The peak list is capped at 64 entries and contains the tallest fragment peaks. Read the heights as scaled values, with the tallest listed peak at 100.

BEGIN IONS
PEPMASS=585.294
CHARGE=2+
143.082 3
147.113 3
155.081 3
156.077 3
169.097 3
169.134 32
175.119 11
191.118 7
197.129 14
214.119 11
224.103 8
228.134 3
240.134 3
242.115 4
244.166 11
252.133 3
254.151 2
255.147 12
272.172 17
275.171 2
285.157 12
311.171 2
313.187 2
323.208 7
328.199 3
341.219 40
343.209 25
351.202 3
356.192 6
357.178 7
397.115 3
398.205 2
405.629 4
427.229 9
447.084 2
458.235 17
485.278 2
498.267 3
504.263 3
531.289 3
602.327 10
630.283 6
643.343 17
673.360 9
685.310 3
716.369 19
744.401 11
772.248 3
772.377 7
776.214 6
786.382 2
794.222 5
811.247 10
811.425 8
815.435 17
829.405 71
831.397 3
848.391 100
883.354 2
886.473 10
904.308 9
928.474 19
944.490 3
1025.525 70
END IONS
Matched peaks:
ion	m/z
y1	147.113
a3	214.119
b3-H2O	224.103
b3	242.115
y2	244.166
int(PVG)	254.151
y3-H2O	323.208
y3	341.219
b5	398.205
y5	485.278
y11-H2O^2	504.263
y7	643.343
b8	685.310
y8	772.377
y9	829.405
y10	928.474
y11	1025.525
Matches:
- GSPVGEGTGSPPK, 99%
Modifications: none
Chemical formula: C49H80N14O19
Calculated monoisotopic mass: 1168.5724 Da
Share of listed intensity explained: 38%
Backbone bonds with an ion: 9 of 12
Protein: Alpha-adducin (ADD1, P35611)
Protein positions: 357-369
Specificity: one end was not made by the enzyme

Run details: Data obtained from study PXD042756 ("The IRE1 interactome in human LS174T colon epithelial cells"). Material from Homo sapiens was analysed. Experimental condition: strain: LS174T; material: colon epithelial cell line. Protein digestion was performed with trypsin. MS/MS acquired on Q Exactive. Fragment peaks have been charge-reduced to 1+ wherever their charge could be determined.